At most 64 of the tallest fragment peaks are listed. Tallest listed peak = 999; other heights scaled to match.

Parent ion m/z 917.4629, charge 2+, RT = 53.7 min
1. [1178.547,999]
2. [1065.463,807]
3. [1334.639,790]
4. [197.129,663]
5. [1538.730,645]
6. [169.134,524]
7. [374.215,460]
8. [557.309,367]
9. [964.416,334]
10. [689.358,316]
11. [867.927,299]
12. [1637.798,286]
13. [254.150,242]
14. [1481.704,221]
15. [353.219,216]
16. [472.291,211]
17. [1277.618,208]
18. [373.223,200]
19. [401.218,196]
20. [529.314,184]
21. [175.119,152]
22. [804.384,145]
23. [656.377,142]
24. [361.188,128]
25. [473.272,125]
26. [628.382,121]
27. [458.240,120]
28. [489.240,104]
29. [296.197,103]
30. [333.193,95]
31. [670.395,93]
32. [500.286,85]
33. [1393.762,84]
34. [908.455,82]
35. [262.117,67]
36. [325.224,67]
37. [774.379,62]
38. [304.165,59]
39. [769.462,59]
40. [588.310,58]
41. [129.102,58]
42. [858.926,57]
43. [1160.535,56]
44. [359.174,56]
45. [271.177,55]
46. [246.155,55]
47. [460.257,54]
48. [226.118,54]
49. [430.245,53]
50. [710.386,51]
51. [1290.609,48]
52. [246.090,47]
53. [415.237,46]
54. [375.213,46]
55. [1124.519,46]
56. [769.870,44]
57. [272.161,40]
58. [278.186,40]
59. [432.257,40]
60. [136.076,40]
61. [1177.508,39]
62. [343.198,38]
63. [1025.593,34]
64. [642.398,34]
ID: VPVGFGVLTC(cam)DTVDQAR
Match confidence: 99%
Modified residues: carbamidomethylation on C10; Monoisotopic mass: 1832.9091 Da; Precursor error: +1.2 ppm; Matched intensity: 86%; Bond coverage: 16 of 16; Measured neutral mass: 1832.911 Da; Stretches of unproven order: none
Assigned peaks: 175.119 y1, 246.155 y2, 374.215 y3, 489.240 y4, 588.310 y5, 689.358 y6, 804.384 y7, 964.416 y8, 1065.463 y9, 1178.547 y10, 1277.618 y11, 1334.639 y12, 1481.704 y13, 1538.730 y14, 769.870 y14++, 1637.798 y15, 867.927 y16++, 197.129 b2, 296.197 b3, 353.219 b4, 500.286 b5, 557.309 b6, 656.377 b7, 769.462 b8, 1160.535 y10-H2O, 858.926 y16-H2O++, 278.186 b3-H2O, 169.134 a2, 325.224 a4, 472.291 a5, 529.314 a6, 628.382 a7, 908.455 precursor-H2O++, 254.150 internal PVG, 262.117 internal GFG, 304.165 internal VGF, 361.188 internal VGFG, 401.218 internal PVGF, 458.240 internal PVGFG
Likely co-fragmented peptide: SLAAVPGVDPASLGTAPLAK/2 at m/z 918.02, with 272.161 b3, 343.198 b4, 1025.593 y11, 1393.762 y15

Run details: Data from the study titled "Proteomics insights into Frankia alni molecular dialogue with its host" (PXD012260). Species: Frankia alni ACN14a. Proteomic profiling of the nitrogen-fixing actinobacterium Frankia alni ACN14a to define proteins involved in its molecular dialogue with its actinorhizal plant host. Experimental condition: strain: ACN14a. The sample was digested using trypsin. Measured on Q Exactive.